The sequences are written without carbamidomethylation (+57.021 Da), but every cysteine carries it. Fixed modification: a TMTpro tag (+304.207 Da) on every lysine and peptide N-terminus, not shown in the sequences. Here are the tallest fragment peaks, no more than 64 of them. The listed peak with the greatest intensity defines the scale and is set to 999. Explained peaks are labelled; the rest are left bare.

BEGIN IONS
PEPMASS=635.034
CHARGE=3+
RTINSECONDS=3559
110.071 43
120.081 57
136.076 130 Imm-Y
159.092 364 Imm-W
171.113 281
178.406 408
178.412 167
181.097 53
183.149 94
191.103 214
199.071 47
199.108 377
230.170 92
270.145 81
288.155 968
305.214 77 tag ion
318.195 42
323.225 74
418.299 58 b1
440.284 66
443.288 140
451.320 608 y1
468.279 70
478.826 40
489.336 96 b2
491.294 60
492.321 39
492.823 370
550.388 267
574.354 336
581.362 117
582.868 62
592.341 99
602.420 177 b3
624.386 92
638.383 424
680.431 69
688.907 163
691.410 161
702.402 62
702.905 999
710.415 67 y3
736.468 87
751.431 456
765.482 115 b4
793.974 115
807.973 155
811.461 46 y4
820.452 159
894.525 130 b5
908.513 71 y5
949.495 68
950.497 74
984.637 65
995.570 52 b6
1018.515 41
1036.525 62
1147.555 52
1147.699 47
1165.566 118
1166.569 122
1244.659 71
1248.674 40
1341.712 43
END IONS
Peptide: IALYETPTGW(ox)K (more likely than not, 70%); else anything else (less likely, 30%)

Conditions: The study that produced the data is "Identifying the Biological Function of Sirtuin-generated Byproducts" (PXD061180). In terms of species, the sample is from Homo sapiens. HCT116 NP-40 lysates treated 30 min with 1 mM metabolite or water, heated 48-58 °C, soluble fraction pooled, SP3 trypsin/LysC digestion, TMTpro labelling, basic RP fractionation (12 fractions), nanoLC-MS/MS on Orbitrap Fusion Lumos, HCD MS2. The sample: strain: HCT116; material: cell lysate; extract: soluble fraction after 48-58 °C heat gradient; multiplexed treatments: water control, O-acetyl-ADP-ribose, ADP-ribose, nicotinamide, NAD, AMP (1 mM each). Proteins were cut into peptides with trypsin. Acquired on Orbitrap Fusion Lumos with HCD.